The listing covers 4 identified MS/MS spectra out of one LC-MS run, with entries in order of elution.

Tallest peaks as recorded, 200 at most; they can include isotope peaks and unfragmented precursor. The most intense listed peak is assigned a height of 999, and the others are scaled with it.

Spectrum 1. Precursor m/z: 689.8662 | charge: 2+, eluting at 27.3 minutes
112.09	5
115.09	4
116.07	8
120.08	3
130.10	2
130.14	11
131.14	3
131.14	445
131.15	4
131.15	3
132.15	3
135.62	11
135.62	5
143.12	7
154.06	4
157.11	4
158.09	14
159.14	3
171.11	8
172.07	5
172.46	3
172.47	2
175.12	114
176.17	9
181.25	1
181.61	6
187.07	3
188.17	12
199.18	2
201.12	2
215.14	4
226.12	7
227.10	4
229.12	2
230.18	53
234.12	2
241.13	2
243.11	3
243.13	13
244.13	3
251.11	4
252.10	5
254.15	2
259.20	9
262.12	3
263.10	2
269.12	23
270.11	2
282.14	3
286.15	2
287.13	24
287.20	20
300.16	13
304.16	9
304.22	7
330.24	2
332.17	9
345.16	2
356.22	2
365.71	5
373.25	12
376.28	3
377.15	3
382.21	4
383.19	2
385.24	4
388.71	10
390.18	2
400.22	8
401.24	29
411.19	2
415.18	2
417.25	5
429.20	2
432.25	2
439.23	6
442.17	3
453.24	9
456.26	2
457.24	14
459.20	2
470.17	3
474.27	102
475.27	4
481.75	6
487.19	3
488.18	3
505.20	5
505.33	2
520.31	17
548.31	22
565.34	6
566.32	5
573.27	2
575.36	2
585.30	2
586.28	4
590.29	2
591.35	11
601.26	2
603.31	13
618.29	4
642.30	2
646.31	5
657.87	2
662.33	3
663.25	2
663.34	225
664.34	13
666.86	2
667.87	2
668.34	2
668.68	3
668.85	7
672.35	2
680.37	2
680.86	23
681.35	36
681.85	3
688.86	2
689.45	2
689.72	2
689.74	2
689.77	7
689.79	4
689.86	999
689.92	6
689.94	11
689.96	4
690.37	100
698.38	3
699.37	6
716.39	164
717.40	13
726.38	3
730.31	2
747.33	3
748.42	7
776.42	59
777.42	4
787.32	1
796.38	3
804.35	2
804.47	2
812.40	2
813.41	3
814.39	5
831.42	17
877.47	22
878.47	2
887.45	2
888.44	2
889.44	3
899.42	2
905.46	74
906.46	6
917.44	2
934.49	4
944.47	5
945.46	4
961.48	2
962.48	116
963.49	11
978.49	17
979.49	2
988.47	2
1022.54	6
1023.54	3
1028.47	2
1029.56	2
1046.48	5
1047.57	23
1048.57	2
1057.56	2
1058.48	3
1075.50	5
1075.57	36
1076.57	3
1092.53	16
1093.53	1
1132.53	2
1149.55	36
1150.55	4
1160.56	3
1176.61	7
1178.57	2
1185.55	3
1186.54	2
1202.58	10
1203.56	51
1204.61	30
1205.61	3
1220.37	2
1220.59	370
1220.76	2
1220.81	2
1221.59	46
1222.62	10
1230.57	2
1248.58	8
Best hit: [+229.1629]-GNFDLEGLER
How sure: confident, 99%
Elemental formula: C57[13C]4H96N15[15N]O20
Precursor mass error: +6.3 ppm
Organism: Escherichia coli
Order not shown by the fragments: none
Peaks accounted for:
imm. R-NH3	112.09
imm. F	120.08
reporter ion	130.14
reporter ion	131.14
reporter ion	131.14
reporter ion	131.15
reporter ion iso1	132.15
internal-GL-CO	143.12
y1-H2O	157.11
y1-NH3	158.09
internal-GL	171.11
y1	175.12
internal-EG	187.07
internal-DL-CO	201.12
internal-LE-CO	215.14
internal-DL	229.12
internal-NF-CO	234.12
internal-LE	243.13
internal-NF	262.12
internal-FD	263.10
internal-LEG-H2O	282.14
y2-H2O	286.15
y2-NH3	287.13
internal-LEG	300.16
y2	304.16
internal-NFD	377.15
y3-NH3	400.22
internal-DLEG	415.18
y3	417.25
internal-EGLE	429.20
y4-H2O	456.26
y4-NH3	457.24
y4	474.27
y4 iso1	475.27
y5-H2O	585.30
y5-NH3	586.28
y5	603.31
b4-NH3	646.31
b4	663.34
b4 iso1	664.34
p-H2O 2+	680.86
p-NH3 2+	681.35
p-NH3 2+ iso1	681.85
p 2+	689.86
y6-H2O	698.38
y6-NH3	699.37
y6	716.39
y6 iso1	717.40
a5	748.42
b5	776.42
b5 iso1	777.42
y7-H2O	813.41
y7-NH3	814.39
y7	831.42
a6	877.47
a6 iso1	878.47
b6-H2O	887.45
b6-NH3	888.44
b6-NH3 iso1	889.44
b6	905.46
b6 iso1	906.46
a7	934.49
b7-H2O	944.47
b7-NH3	945.46
b7	962.48
b7 iso1	963.49
y8	978.49
y8 iso1	979.49
a8	1047.57
a8 iso1	1048.57
b8-H2O	1057.56
y9-NH3	1075.50
b8	1075.57
b8 iso1	1076.57
y9	1092.53
y9 iso1	1093.53
a9	1176.61
b9	1204.61
b9 iso1	1205.61

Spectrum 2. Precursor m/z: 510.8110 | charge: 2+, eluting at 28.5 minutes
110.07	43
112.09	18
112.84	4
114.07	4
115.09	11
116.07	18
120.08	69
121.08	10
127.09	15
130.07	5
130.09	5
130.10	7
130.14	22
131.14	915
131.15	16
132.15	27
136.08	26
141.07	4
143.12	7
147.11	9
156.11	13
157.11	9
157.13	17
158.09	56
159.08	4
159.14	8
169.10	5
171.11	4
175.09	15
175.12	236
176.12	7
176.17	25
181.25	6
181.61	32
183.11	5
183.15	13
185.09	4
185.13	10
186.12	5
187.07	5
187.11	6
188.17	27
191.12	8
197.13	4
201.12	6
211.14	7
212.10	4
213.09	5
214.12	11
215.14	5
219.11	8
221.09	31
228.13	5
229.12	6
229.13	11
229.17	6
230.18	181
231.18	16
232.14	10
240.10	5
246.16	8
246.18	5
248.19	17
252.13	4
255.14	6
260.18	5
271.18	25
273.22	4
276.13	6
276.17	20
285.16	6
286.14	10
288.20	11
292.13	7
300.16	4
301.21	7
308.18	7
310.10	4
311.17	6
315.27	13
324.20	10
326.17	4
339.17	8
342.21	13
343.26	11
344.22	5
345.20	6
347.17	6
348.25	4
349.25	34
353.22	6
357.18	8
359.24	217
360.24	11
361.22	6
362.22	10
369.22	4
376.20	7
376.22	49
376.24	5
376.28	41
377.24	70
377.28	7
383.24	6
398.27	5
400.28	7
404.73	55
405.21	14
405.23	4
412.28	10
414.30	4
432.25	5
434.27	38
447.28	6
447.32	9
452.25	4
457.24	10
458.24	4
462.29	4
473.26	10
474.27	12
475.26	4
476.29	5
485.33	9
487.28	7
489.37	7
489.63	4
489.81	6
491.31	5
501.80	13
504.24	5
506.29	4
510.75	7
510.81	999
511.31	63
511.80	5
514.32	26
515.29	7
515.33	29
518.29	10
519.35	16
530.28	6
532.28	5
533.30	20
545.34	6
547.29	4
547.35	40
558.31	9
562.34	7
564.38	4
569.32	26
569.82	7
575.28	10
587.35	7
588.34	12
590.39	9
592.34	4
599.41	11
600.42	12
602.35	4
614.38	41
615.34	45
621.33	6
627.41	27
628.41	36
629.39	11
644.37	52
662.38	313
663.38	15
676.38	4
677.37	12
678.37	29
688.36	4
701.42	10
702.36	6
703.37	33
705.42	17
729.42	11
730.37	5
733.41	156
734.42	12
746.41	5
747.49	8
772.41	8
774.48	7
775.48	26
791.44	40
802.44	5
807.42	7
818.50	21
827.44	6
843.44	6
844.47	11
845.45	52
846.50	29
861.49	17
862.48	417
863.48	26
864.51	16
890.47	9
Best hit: [+229.1629]-FGIDALR
How sure: probable, 95%
Elemental formula: C44[13C]4H78N11[15N]O12
Precursor mass error: +10.5 ppm
Organism: Escherichia coli
Order not shown by the fragments: none
Peaks accounted for:
imm. R-NH3	112.09
imm. F	120.08
imm. F iso1	121.08
reporter ion	130.14
reporter ion	131.14
reporter ion	131.15
reporter ion iso1	132.15
internal-GI-CO	143.12
y1-H2O	157.11
internal-AL-CO	157.13
y1-NH3	158.09
internal-DA-CO	159.08
internal-GI	171.11
y1	175.12
y1 iso1	176.12
internal-AL	185.13
internal-DA	187.07
internal-ID-CO	201.12
internal-ID	229.12
y4-NH3 2+	229.13
y2-NH3	271.18
internal-GID	286.14
y2	288.20
internal-IDA	300.16
y3-NH3	342.21
a1	349.25
internal-GIDA	357.18
y3	359.24
y3 iso1	360.24
b1	377.24
b2	434.27
y4-NH3	457.24
y4-NH3 iso1	458.24
y4	474.27
p-H2O 2+	501.80
p 2+	510.81
p 2+ iso1	511.31
a3	519.35
b3	547.35
y5	587.35
y6	644.37
b4	662.38
b4 iso1	663.38
a5	705.42
b5	733.41
b5 iso1	734.42
a6	818.50
b6	846.50

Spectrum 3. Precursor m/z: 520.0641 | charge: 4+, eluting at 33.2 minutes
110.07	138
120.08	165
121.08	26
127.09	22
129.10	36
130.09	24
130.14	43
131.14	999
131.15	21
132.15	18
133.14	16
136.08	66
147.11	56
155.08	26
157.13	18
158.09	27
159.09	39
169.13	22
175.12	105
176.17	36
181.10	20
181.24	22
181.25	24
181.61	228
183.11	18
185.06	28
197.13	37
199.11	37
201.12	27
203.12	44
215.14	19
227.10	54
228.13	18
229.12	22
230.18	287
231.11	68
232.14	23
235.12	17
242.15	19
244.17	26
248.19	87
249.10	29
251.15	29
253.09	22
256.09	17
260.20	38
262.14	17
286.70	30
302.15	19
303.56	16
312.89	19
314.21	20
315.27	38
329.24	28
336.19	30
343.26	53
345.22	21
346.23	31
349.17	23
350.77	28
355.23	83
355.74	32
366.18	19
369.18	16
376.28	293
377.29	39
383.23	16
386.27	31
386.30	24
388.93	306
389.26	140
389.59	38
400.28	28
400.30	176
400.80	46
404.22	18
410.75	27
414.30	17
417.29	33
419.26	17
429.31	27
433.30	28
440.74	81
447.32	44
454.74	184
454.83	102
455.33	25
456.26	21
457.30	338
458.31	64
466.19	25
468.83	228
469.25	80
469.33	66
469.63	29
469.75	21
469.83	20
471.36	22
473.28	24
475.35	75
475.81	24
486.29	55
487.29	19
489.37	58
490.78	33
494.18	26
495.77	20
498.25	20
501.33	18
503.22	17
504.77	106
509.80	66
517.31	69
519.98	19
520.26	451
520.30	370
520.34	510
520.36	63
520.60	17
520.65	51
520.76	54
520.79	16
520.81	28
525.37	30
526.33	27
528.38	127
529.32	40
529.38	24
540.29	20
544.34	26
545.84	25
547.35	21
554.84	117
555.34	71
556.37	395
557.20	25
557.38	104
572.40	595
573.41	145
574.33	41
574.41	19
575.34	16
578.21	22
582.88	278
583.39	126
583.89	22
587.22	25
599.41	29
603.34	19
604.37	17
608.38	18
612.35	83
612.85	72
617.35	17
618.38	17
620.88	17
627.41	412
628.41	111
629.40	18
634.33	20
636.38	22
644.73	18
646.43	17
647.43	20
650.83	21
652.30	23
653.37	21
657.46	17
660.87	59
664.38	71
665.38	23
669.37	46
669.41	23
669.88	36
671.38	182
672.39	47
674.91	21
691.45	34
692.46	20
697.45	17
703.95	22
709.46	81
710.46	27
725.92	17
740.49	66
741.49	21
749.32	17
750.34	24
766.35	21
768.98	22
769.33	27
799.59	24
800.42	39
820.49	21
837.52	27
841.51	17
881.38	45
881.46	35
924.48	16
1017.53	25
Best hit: [+229.1629]-K[+229.1629]IVHIDIEPTQIGR
How sure: probable, 90%
Elemental formula: C88[13C]8H163N23[15N]2O25
Precursor mass error: -9.0 ppm
Organism: Escherichia coli
Order not shown by the fragments: K1-I2
Peaks accounted for:
imm. H	110.07
reporter ion	130.14
reporter ion	131.14
reporter ion	131.15
reporter ion iso1	132.15
y1-NH3	158.09
y1	175.12
y2	232.14
b4 3+	312.89
y6 2+	336.19
y3	345.22
b2 2+	350.77
b6 3+	388.93
b6 3+ iso1	389.26
b6 3+ iso2	389.59
b3 2+	400.30
b3 2+ iso1	400.80
y4-NH3	456.26
b4 2+	468.83
b4 2+ iso1	469.33
b8 3+	469.63
b4 2+ iso2	469.83
y4	473.28
b5 2+	525.37
y5	574.33
y5 iso1	575.34
b6 2+	582.88
b6 2+ iso1	583.39
b6 2+ iso2	583.89
y6-H2O	653.37
y6	671.38
y6 iso1	672.39
b8 2+	703.95
b3	799.59
y7	800.42

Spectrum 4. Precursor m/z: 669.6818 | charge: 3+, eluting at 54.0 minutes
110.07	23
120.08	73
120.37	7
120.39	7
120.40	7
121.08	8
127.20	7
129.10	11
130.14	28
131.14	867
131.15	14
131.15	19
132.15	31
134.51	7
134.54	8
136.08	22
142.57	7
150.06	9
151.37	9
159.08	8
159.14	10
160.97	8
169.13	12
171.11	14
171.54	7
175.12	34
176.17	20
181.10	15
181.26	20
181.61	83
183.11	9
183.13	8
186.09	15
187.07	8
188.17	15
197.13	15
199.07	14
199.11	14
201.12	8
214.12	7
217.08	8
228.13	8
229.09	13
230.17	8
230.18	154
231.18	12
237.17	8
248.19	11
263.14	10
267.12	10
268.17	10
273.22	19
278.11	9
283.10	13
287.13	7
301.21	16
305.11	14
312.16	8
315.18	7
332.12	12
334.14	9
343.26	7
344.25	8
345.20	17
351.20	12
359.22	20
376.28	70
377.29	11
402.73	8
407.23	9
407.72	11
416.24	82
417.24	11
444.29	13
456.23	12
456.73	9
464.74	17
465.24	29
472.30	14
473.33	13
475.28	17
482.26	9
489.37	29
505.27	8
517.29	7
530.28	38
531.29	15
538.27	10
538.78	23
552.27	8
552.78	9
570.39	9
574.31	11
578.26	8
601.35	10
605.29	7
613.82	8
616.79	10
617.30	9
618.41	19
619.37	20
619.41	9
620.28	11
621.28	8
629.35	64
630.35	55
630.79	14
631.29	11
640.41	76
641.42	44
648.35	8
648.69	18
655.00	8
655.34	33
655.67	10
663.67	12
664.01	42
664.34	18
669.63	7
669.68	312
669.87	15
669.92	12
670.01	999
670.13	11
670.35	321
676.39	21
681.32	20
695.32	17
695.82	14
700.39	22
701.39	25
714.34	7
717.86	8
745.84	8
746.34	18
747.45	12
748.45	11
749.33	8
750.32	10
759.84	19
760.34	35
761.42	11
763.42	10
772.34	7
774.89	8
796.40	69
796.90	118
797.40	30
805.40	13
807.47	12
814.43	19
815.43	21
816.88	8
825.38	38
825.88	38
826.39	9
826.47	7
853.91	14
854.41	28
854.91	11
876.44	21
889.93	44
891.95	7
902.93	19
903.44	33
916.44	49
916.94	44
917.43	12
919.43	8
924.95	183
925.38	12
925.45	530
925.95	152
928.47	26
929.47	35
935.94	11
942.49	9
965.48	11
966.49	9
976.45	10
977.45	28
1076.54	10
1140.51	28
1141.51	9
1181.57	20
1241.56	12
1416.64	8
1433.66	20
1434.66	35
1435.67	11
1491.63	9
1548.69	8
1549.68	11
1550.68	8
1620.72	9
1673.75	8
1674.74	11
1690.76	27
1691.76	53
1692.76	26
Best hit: [+229.1629]-EIFGSSDTDADPVAVVR
How sure: probable, 90%
Elemental formula: C84[13C]4H140N21[15N]O31
Precursor mass error: +3.8 ppm
Organism: Escherichia coli
Order not shown by the fragments: S6-D7, T8-D9, A10-D11, P12-V13, A14-V16
Peaks accounted for:
imm. F	120.08
reporter ion	130.14
reporter ion	131.14
reporter ion	131.15
reporter ion	131.15
reporter ion iso1	132.15
y1	175.12
b1	359.22
y4	444.29
b2	472.30
b3-H2O	601.35
y12-H2O 2+	613.82
b3	619.37
y6	640.41
y6 iso1	641.42
p-H2O 3+	663.67
p-NH3 3+	664.01
p-NH3 3+ iso1	664.34
p 3+	669.68
b4	676.39
b5	763.42
y8	826.47
b7	965.48
b7 iso1	966.49
b9	1181.57

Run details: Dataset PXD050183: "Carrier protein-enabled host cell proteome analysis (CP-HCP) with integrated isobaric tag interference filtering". The sample comes from Escherichia coli. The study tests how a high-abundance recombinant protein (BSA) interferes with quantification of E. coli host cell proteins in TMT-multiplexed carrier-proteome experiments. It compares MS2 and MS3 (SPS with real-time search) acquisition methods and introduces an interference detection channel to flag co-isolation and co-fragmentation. Sample details: strain: DH5-alpha; material: cell lysate digest; medium: LB broth. Enzyme used for proteolysis: trypsin. MS2 spectra: HCD, acquired on Orbitrap Fusion.